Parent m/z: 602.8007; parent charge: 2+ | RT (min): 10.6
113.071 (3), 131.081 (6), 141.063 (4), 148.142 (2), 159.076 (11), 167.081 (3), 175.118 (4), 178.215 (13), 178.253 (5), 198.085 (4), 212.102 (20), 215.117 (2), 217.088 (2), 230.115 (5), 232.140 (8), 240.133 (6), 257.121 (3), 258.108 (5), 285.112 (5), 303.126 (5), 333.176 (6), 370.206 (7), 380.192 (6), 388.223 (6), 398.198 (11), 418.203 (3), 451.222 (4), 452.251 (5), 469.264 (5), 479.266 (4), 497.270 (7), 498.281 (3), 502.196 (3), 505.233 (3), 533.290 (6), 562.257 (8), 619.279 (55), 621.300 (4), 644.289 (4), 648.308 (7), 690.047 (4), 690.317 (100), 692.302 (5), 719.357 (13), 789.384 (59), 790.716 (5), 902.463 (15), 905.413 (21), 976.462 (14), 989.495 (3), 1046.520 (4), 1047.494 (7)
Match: GTGSLVAGGSGEGR
Assignment confidence: confident
Molecular formula: C47H81N17O20
Calculated mass: 1203.5844 Da
Precursor mass error: +2.0 ppm
Explained intensity: 60%
Bond coverage: 11 of 13
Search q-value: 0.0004
Source protein: Uncharacterized protein (I4F81_012605, A0ACC3CJ65)
Position in protein: 457-470
Neutral mass: 1203.587 Da
Fragment ions:
mz,ion
175.118,y1
232.140,y2
418.203,y4
505.233,y5
562.257,y6
619.279,y7
690.317,y8
789.384,y9
902.463,y10
989.495,y11
1046.520,y12
159.076,b2
303.126,b4
215.117,y2-NH3
141.063,b2-H2O
198.085,b3-H2O
398.198,b5-H2O
497.270,b6-H2O
131.081,a2
Looks chimeric with: ASAADAADTVADK, charge 2, m/z 603.29; its peaks: y3 333.176, y5 533.290, y7 719.357, y9 905.413, y10 976.462, y11 1047.494

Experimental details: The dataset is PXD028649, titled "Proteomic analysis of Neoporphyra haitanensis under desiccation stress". The biological source of the sample is Pyropia haitanensis. The sample: material: thalli; treatment: hydrated (control). The protease used was trypsin. Fragmentation by HCD; spectra measured on Orbitrap Fusion Lumos.